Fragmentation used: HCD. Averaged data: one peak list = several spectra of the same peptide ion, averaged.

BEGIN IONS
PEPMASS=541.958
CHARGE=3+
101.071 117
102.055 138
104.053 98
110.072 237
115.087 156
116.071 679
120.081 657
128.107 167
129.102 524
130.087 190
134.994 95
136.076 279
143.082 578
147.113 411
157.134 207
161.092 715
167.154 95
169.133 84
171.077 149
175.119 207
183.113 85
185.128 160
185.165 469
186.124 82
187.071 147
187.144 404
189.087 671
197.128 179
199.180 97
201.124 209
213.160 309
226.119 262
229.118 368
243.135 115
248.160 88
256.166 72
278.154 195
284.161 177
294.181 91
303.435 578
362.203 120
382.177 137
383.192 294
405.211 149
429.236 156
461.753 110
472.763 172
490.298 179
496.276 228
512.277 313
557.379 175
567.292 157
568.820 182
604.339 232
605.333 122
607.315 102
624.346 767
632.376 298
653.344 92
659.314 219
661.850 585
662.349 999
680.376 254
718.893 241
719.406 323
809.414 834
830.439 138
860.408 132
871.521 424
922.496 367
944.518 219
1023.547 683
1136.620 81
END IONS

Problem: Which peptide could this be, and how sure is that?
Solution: STIDAITLFGDKNTK [99%]

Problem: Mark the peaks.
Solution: 662.349: y6, 809.414: y7, 161.092: a2, 1023.547: y9, 116.071: y2-NH3^2+, 189.087: b2, 120.081: imm. F, 661.850: y12^2+, 129.102: y1-H2O, 147.113: y1, 229.118: ID internal, 922.496: y8, 512.277: y9^2+, 604.339: y11^2+, 944.518: b9-H2O, 201.124: ID-CO internal, 157.134: AI-CO internal, 130.087: y1-NH3, 568.820: y10^2+, 490.298: y4, 284.161: b3-H2O, 185.128: AI internal, 171.077: b2-H2O, 405.211: y7^2+, 187.071: DA internal, 362.203: y3, 461.753: y8^2+, 653.344: y12-NH3^2+, 248.160: y2, 1136.620: y10